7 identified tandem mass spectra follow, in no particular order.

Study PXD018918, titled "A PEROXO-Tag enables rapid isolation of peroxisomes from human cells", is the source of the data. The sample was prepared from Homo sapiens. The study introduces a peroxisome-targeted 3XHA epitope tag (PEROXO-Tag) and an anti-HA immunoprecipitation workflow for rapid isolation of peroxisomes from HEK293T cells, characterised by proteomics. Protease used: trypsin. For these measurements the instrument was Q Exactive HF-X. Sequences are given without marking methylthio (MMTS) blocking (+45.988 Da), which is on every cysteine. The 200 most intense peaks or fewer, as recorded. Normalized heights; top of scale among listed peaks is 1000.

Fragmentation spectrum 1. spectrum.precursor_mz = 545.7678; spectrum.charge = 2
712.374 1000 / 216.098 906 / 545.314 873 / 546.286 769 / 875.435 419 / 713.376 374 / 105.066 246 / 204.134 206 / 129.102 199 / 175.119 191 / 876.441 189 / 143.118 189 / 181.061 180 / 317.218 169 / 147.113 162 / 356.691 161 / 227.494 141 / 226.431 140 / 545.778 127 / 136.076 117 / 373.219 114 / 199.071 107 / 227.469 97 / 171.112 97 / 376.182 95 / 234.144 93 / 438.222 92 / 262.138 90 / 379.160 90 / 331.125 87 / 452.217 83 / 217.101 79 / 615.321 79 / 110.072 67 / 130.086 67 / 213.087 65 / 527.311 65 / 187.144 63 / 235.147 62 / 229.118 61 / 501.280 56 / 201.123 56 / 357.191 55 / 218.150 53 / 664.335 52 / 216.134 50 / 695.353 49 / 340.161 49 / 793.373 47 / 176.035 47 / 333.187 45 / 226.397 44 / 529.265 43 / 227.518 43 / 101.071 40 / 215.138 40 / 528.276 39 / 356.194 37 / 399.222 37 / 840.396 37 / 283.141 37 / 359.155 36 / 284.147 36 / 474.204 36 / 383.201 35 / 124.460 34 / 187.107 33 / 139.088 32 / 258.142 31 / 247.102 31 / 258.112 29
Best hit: SQYPNQPTR [0.99]
PTMs: none; Explained intensity: 43%; Species: Homo sapiens
Fragment assignments:
- y6, 712.374
- b2, 216.098
- y7, 875.435
- y6 iso1, 713.376
- y1, 175.119
- y7 iso1, 876.441
- y6^2, 356.691
- imm(Y), 136.076
- y3, 373.219
- b2-NH3, 199.071
- y7^2, 438.222
- b3, 379.160
- b2 iso1, 217.101
- y5, 615.321
- y4, 501.280
- y6^2 iso1, 357.191
- y6-NH3, 695.353
- int(PNQ), 340.161
- imm(Q), 101.071
- y3-NH3, 356.194

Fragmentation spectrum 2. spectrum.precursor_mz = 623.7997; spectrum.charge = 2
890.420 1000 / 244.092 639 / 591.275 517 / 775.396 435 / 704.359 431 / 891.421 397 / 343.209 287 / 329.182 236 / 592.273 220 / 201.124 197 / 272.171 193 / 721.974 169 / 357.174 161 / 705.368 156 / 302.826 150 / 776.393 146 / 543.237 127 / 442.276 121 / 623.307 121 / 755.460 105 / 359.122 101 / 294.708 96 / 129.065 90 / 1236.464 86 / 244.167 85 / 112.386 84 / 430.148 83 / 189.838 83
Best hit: GADIDALCVAPR [0.99]
PTMs: only the fixed ones; Explained intensity: 79%
Fragment assignments:
- y8, 890.420
- b3, 244.092
- y5, 591.275
- y7, 775.396
- y6, 704.359
- y8 iso1, 891.421
- y3, 343.209
- a4, 329.182
- y5 iso1, 592.273
- y2, 272.171
- b4, 357.174
- y6 iso1, 705.368
- y7 iso1, 776.393
- b6, 543.237
- y4, 442.276
- b2, 129.065

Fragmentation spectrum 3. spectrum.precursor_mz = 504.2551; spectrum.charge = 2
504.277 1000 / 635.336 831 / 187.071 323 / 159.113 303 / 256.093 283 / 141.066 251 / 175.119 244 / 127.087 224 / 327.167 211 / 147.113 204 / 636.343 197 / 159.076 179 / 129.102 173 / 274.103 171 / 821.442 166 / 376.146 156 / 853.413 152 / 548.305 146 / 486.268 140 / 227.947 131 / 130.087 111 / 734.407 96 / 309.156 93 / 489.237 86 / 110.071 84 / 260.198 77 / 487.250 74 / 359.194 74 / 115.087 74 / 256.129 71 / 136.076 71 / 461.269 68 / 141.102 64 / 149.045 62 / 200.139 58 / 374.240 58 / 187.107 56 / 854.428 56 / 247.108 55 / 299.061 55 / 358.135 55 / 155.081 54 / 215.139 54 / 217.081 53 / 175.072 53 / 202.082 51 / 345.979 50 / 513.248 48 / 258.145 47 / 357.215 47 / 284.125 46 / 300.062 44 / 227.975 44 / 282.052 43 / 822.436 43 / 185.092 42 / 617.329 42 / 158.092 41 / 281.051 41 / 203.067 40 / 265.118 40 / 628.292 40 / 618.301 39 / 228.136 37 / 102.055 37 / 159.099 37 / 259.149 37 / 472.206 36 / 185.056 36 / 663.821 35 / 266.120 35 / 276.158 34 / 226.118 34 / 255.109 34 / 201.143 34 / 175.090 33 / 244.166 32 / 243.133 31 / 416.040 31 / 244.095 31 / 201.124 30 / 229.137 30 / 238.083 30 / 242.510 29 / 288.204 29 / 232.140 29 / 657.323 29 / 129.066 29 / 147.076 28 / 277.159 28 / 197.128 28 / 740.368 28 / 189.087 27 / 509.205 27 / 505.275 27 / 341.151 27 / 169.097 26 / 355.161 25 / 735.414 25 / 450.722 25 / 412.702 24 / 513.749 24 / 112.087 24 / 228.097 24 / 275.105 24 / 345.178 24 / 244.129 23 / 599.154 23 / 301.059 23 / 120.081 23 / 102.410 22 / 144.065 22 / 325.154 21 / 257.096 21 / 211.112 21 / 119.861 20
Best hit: ADSVSSSNIK [0.99]
PTMs: none; Explained intensity: 37%; Species: Homo sapiens
Fragment assignments:
- y6, 635.336
- b2, 187.071
- b3-H2O, 256.093
- y1, 147.113
- y6 iso1, 636.343
- a2, 159.076
- y1-H2O, 129.102
- b3, 274.103
- y8, 821.442
- int(SSSN), 376.146
- y5, 548.305
- y1-NH3, 130.087
- y7, 734.407
- y2, 260.198
- y7-NH3^2, 359.194
- y4, 461.269
- y3, 374.240
- y3-NH3, 357.215
- y6-H2O, 617.329
- y6-NH3, 618.301
- b4-H2O, 355.161
- y7 iso1, 735.414
- b3 iso1, 275.105
- b3-H2O iso1, 257.096

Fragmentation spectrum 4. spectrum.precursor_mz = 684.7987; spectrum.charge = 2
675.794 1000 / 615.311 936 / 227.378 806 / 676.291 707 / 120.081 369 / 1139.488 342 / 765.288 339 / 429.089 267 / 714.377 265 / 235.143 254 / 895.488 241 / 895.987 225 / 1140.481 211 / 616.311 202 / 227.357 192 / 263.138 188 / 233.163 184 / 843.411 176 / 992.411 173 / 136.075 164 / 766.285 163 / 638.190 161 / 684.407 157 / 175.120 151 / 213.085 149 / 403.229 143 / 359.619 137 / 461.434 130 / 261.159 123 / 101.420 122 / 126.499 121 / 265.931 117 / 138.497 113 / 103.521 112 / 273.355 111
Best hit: QTFCEVPDLDR [0.99]
PTMs: only the fixed ones; Explained intensity: 52%; Species: Homo sapiens
Fragment assignments:
- precursor-H2O^2, 675.794
- y5, 615.311
- precursor-H2O^2 iso1, 676.291
- imm(F), 120.081
- y9, 1139.488
- y6, 714.377
- y5 iso1, 616.311
- y7, 843.411
- y8, 992.411
- b5-NH3, 638.190
- y1, 175.120
- b2-NH3, 213.085
- y3, 403.229

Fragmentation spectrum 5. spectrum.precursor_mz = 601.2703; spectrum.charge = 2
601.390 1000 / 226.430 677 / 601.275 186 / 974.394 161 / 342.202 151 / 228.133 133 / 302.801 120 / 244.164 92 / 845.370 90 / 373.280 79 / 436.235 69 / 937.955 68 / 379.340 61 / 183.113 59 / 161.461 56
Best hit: LNECVDHTPK [0.90]
PTMs: only the fixed ones; Explained intensity: 22%; Species: Homo sapiens
Fragment assignments:
- precursor^2, 601.275
- y8, 974.394
- b2, 228.133
- y2, 244.164
- y7, 845.370

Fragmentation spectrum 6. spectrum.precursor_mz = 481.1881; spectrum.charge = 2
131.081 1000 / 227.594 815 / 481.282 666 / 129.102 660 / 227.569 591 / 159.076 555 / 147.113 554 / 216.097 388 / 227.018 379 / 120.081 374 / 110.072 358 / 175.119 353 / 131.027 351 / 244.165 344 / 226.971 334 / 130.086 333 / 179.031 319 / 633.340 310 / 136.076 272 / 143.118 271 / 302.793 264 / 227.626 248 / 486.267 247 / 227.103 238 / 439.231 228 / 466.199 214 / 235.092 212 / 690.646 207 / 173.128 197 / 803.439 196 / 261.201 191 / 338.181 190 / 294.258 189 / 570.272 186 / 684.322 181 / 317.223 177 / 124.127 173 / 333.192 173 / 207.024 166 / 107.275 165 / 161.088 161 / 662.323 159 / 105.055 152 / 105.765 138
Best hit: GCANMTYR [0.90]
PTMs: only the fixed ones; Explained intensity: 14%; Species: Homo sapiens
Fragment assignments:
- y1, 175.119
- a2, 179.031
- imm(Y), 136.076
- y3, 439.231
- y2, 338.181
- y4, 570.272
- y5, 684.322
- b2, 207.024

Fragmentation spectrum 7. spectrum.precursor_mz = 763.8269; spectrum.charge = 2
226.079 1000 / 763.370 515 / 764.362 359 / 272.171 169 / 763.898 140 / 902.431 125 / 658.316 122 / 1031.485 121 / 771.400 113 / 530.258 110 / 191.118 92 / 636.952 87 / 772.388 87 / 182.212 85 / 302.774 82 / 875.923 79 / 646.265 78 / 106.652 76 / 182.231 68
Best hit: AFCQEMLQEEPR [0.99]
PTMs: only the fixed ones; Explained intensity: 23%; Species: Homo sapiens
Fragment assignments:
- y2, 272.171
- y5, 658.316
- y8, 1031.485
- y6, 771.400
- y4, 530.258
- a2, 191.118
- y10-NH3^2, 646.265